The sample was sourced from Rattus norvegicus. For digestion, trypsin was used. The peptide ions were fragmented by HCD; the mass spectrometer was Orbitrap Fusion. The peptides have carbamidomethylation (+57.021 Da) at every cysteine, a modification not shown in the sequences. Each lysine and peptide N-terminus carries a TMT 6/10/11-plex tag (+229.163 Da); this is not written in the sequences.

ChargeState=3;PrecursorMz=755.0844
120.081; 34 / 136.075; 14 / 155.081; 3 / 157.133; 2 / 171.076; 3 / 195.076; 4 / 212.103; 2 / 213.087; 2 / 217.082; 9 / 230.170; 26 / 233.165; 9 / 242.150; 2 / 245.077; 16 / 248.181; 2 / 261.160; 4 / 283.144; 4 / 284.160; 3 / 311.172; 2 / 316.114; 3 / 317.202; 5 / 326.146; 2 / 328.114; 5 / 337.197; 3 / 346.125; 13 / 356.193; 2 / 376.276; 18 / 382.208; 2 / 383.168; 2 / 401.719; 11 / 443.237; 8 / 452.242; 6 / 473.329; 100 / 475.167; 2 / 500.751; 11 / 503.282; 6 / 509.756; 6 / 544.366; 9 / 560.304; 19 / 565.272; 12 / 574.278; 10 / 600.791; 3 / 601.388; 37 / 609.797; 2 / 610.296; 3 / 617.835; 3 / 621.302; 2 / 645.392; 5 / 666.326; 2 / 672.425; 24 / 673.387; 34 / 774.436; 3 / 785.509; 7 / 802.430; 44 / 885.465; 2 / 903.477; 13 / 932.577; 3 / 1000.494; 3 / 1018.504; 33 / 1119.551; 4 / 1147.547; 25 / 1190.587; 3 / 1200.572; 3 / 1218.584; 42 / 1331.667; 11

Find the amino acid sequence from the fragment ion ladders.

Taking the precursor at m/z 755.0844 with its charge of 3+, we get a neutral mass of 2262.231 Da.

y-ion ladder, read starting at the C-terminus, from H2O plus a proton (19.018):
y1 376.276: +357.258 = K(+229.16)
y2 473.329: +97.053 = P
y3 544.366: +71.037 = A
y4 601.388: +57.022 = G
y5 672.425: +71.037 = A
y6 785.509: +113.084 = L/I
y7 932.577: +147.068 = F
From the last y ion to the whole peptide (MH+): 1330.66 = residues not identified by this step

b fragments, read from the N-terminus, starting with one proton (1.007):
b1 317.202: +316.195 = S with the terminal +229.16
b2 503.282: +186.080 = W
b3 560.304: +57.022 = G
b4 673.387: +113.083 = L/I
b5 802.430: +129.043 = E
b6 903.477: +101.047 = T
b7 1018.504: +115.027 = D
b8 1147.547: +129.043 = E
b9 1218.584: +71.037 = A
b10 1331.667: +113.083 = L/I

The match is the peptide SWGLETDEALFLAGAPK. Its calculated mass is 2262.230 Da. Note that the steps do not separate L from I.

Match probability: 99%
Marked peaks:
120.081: immonium F
217.082: internal TD
230.170: whole tag
233.165: internal LF-CO
242.150: internal LAG
245.077: internal DE
261.160: internal LF
316.114: internal DEA
317.202: b1
328.114: internal ETD-H2O
346.125: internal ETD
376.276: y1
473.329: y2
475.167: internal ETDE
503.282: b2
544.366: y3
560.304: b3
601.388: y4
645.392: a4
672.425: y5
673.387: b4
774.436: a5
785.509: y6
802.430: b5
885.465: b6-H2O
903.477: b6
932.577: y7
1000.494: b7-H2O
1018.504: b7
1119.551: a8
1147.547: b8
1190.587: a9
1200.572: b9-H2O
1218.584: b9
1331.667: b10